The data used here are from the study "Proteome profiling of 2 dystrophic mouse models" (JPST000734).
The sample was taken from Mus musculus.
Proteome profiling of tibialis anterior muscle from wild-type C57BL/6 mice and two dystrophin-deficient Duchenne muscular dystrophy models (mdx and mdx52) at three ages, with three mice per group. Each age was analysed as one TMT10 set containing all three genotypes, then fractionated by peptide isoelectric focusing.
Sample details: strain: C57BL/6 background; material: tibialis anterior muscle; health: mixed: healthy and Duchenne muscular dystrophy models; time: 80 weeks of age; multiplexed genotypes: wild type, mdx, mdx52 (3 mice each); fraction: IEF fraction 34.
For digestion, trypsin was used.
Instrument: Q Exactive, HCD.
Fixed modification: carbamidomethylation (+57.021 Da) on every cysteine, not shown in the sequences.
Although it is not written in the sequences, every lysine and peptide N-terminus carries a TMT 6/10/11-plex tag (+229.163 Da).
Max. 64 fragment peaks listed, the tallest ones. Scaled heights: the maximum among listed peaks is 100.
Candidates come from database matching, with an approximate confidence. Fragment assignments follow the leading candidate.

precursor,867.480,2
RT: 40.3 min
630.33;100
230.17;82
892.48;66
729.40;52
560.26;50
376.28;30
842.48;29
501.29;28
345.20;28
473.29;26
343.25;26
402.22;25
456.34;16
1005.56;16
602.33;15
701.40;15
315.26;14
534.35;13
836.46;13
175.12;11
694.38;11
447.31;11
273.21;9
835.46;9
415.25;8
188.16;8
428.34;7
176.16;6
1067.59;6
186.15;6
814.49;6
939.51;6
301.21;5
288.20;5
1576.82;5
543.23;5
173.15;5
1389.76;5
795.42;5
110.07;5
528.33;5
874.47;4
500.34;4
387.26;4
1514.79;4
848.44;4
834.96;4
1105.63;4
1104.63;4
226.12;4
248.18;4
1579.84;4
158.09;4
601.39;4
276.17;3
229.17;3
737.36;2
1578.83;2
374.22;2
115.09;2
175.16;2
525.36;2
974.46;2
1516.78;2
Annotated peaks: 376.28 is y1 +K, 447.31 is y2 +A, 534.35 is y3 +S, 694.38 is y4 +C, 795.42 is y5 +T, 892.48 is y6 +P, 1005.56 is y7 +L, 1104.63 is y8 +V, 1389.76 is y11 +GVE, 345.20 is b1 +D, 402.22 is b2 +G, 501.29 is b3 +V, 630.33 is b4 +E, 729.40 is b5 +V, 842.48 is b6 +L, 874.47 is y6-H2O, 374.22 is a2, 473.29 is a3, 602.33 is a4, 701.40 is a5, 814.49 is a6, 230.17 is tag ion, 1105.63 is y8 isotope
Interpretation: DGVEVLPTCSAK (99%)
Mods: only the fixed ones
Calculated mass: 1732.9435 Da
Matched intensity: 67%
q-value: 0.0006
Protein: Transforming, acidic coiled-coil containing protein 2 (Tacc2, E9Q8T1)
Position in protein: 272-283
Organism: Mus musculus
Observed mass: 1732.945 Da
Order not fixed by the main ion series: none